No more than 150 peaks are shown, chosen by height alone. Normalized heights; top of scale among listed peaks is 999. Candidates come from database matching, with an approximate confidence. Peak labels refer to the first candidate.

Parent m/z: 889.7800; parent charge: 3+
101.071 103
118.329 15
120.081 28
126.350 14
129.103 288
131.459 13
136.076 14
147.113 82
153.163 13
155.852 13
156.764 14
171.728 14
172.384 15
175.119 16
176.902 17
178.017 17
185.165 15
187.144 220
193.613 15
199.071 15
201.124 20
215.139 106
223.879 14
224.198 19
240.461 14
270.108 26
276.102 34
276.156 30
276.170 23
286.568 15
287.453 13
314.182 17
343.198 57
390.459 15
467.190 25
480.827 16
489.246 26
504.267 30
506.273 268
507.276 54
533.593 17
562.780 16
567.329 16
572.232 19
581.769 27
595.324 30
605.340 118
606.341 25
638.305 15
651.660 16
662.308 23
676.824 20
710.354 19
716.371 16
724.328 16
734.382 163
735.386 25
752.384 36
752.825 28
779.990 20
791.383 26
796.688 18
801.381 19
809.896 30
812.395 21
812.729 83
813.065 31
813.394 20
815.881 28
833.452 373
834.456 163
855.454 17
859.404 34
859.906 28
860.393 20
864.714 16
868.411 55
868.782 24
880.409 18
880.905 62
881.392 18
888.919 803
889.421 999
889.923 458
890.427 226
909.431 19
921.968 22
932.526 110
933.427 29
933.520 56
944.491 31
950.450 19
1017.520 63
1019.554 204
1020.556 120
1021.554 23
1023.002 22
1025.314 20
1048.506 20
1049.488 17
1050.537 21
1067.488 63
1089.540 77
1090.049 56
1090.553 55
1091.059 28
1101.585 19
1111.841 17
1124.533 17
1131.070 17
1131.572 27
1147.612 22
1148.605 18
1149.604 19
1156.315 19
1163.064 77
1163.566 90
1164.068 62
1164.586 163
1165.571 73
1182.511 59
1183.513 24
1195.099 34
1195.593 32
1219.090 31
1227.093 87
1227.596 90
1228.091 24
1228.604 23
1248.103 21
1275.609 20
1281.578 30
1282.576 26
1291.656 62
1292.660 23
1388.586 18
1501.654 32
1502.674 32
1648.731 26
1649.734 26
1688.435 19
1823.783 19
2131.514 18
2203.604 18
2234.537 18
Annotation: 175.119 = y1 | 506.273 = y4 | 605.340 = y5 | 734.382 = y6 | 833.452 = y7 | 932.526 = y8 | 1019.554 = y9 | 1147.612 = y10 | 1291.656 = y12 | 752.384 = y14²⁺ | 1017.520 = y18²⁺ | 1089.540 = y20²⁺ | 1163.064 = y21²⁺ | 1227.093 = y22²⁺ | 215.139 = b2 | 343.198 = b3 | 1050.537 = b9 | 1164.586 = b10 | 868.411 = b16²⁺ | 489.246 = y4-NH3 | 716.371 = y6-H2O | 1131.070 = y21-CH4SO²⁺ | 1195.099 = y22-CH4SO²⁺ | 815.881 = b15-H2O²⁺ | 859.404 = b16-H2O²⁺ | 909.431 = b17-NH3²⁺ | 1023.002 = b19-H2O²⁺ | 187.144 = a2 | 270.108 = int PDG | 276.102 = int QM(ox) | 572.232 = int PDGSQS | 101.071 = Q immonium | 120.081 = F immonium | 136.076 = Y immonium | 507.276 = y4 13C | 606.341 = y5 13C | 735.386 = y6 13C | 834.456 = y7 13C | 859.906 = b16-H2O²⁺ 13C | 1020.556 = y9 13C | 1021.554 = y9 13C2 | 1090.049 = y20²⁺ 13C | 1090.553 = y20²⁺ 13C2 | 1091.059 = y20²⁺ 13C3 | 1131.572 = y21-CH4SO²⁺ 13C | 1163.566 = y21²⁺ 13C | 1164.068 = y21²⁺ 13C2 | 1195.593 = y22-CH4SO²⁺ 13C | 1227.596 = y22²⁺ 13C | 1228.091 = y22²⁺ 13C2 | 1292.660 = y12 13C
Suggested sequence: TIQM(ox)GSFRINPDGSQSVVEVPYAR
Probability correct: 0.99
Other contenders: -
Modified residues: oxidation on M4
Elemental formula: C115H183N33O38S
Theoretical neutral mass: 2666.3122 Da
Mass error: +2.2 ppm
Bonds covered: 15 of 23
Taxon: Homo sapiens
Residues whose order the peaks leave open: T1-I2, G5-S6, F7-I9, P11-D12, G13-S14, P21-A23

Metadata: Taxonomy: Homo sapiens. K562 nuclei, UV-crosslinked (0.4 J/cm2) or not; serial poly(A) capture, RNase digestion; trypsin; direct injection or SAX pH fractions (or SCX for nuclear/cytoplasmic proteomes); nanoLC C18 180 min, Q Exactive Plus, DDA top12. Conditions of this sample: strain: K562; material: cytoplasmic fraction; extract: total protein; method: nanoLC-MS/MS Q Exactive Plus, data-dependent. Digestion was done with trypsin. Ion dissociation was performed by HCD.